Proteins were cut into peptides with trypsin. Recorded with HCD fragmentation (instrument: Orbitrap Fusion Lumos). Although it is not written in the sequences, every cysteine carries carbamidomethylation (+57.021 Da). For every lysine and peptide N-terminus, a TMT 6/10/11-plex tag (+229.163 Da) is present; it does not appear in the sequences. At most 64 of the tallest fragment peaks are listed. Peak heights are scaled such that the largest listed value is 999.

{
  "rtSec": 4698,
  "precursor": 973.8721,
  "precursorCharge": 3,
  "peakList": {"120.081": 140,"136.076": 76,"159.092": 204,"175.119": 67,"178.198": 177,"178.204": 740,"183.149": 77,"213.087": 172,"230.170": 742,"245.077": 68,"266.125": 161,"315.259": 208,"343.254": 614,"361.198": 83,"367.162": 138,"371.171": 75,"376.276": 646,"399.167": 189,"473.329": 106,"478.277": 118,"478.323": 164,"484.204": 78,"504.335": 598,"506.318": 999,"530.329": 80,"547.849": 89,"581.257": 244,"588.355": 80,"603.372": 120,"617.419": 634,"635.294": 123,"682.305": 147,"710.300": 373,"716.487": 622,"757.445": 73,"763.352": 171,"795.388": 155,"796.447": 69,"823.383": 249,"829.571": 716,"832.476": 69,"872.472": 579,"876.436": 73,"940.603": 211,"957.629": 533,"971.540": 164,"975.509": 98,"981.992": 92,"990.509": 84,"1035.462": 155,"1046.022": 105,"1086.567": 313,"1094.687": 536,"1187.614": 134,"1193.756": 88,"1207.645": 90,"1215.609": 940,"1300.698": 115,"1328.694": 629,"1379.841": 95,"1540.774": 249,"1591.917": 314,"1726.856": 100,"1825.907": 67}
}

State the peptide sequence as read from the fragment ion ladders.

Taking the precursor at m/z 973.8721 with its charge of 3+, we get a neutral mass of 2918.594 Da.

The y series is read from the C-terminus and starts from water plus a proton (19.018):
y1 376.276: +357.258 = K(+229.16)
y2 504.335: +128.059 = Q
y3 617.419: +113.084 = L/I
y4 716.487: +99.068 = V
y5 829.571: +113.084 = L/I
y6 957.629: +128.058 = Q
y7 1094.687: +137.058 = H
y8 1193.756: +99.069 = V
y9 1379.841: +186.085 = W
y11 1591.917: +212.076 = a mass that would fit D + P
Whole peptide (MH+) minus the last y ion: 1327.68 = a gap, left open

b ladder as read from the N-terminus, with a proton (1.007) as the base:
b1 343.254: +342.247 = L/I with the terminal +229.16
b2 506.318: +163.064 = Y
b3 603.372: +97.054 = P
b5 757.445: +154.073 = a mass that would fit G + P
b6 872.472: +115.027 = D
b7 971.540: +99.068 = V
b8 1086.567: +115.027 = D
b9 1215.609: +129.042 = E
b10 1328.694: +113.085 = L/I
b12 1540.774: +212.080 = a mass that would fit D + P
b13 1726.856: +186.082 = W
b14 1825.907: +99.051 = V

Sequence with mass gaps: LYP[gap 154.073]DVDEL[gap 212.080]WVHQLVLQK. Read L as L or I.

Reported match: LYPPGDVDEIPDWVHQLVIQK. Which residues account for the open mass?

The gap of 154.073 is PG, calculated 154.074.
The gap of 212.080 is PD, calculated 212.080.
Its calculated mass is 2918.595 Da, and the precursor gives 2918.594.

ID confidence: 99%
Annotated peaks: 506.318 -> b2; 1215.609 -> b9; 230.170 -> tag ion; 829.571 -> y5; 376.276 -> y1; 617.419 -> y3; 1328.694 -> b10; 716.487 -> y4; 343.254 -> b1; 504.335 -> y2; 872.472 -> b6; 1094.687 -> y7; 957.629 -> y6; 1591.917 -> y11; 1086.567 -> b8; 1540.774 -> b12; 581.257 -> int(PPGDVD); 940.603 -> y6-NH3; 315.259 -> a1; 159.092 -> imm W; 399.167 -> int(PDW); 213.087 -> int(PD); 763.352 -> int(PDWVHQ); 478.323 -> a2; 971.540 -> b7; 266.125 -> int(HQ); 367.162 -> int(PPGD); 1187.614 -> a9; 635.294 -> int(PDWVH); 603.372 -> b3; 478.277 -> int(VHQL); 1300.698 -> a10; 1046.022 -> b16^2; 1726.856 -> b13; 1379.841 -> y9; 981.992 -> b15^2; 1207.645 -> y19^2; 547.849 -> y7^2; 1193.756 -> y8; 484.204 -> int(PGDVD); 136.076 -> imm Y; 757.445 -> b5; 245.077 -> int(DE); 1825.907 -> b14